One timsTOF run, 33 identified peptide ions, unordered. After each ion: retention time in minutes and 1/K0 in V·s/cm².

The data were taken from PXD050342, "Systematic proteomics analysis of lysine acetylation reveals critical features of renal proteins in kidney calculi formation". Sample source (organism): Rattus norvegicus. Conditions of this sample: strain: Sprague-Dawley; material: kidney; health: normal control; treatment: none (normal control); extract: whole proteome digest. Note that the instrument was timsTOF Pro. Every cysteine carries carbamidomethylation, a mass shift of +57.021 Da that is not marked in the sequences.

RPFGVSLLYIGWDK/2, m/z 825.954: 77.8 min, 1/K0 1.114
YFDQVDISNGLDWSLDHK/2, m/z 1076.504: 72.0 min, 1/K0 1.249
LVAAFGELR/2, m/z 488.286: 49.4 min, 1/K0 0.851
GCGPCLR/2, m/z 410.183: 10.5 min, 1/K0 0.770
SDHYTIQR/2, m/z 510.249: 8.8 min, 1/K0 0.879
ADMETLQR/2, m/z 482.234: 14.9 min, 1/K0 0.832
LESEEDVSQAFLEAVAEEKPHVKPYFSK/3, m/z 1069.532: 73.8 min, 1/K0 1.208
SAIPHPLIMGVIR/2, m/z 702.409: 60.1 min, 1/K0 1.031
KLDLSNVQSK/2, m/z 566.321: 16.7 min, 1/K0 0.927
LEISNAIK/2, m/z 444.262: 27.3 min, 1/K0 0.824
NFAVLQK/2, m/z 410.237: 28.7 min, 1/K0 0.772
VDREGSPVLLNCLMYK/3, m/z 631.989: 60.7 min, 1/K0 0.849
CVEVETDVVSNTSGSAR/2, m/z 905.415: 29.3 min, 1/K0 1.109
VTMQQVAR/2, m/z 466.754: 14.1 min, 1/K0 0.811
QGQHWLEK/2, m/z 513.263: 12.6 min, 1/K0 0.902
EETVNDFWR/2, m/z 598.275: 47.0 min, 1/K0 0.905
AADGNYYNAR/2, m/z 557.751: 10.3 min, 1/K0 0.925
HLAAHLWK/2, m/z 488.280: 17.5 min, 1/K0 0.882
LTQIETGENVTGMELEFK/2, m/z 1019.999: 65.4 min, 1/K0 1.189
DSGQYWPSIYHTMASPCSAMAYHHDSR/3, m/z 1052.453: 56.2 min, 1/K0 1.077
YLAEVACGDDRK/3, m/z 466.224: 15.5 min, 1/K0 0.799
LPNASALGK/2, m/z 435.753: 21.7 min, 1/K0 0.789
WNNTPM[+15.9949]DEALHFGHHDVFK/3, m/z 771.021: 50.8 min, 1/K0 0.985
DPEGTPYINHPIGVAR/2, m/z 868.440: 37.0 min, 1/K0 1.123
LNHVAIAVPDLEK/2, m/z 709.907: 48.4 min, 1/K0 1.036
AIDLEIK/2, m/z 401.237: 42.1 min, 1/K0 0.799
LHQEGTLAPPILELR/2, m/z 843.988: 62.1 min, 1/K0 1.126
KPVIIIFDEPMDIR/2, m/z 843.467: 73.2 min, 1/K0 1.109
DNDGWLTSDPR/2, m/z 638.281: 29.0 min, 1/K0 0.950
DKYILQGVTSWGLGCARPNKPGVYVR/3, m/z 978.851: 60.1 min, 1/K0 1.105
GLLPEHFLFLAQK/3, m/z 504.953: 76.9 min, 1/K0 0.802
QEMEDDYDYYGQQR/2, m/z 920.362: 28.9 min, 1/K0 1.114
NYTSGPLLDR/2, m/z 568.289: 30.9 min, 1/K0 0.921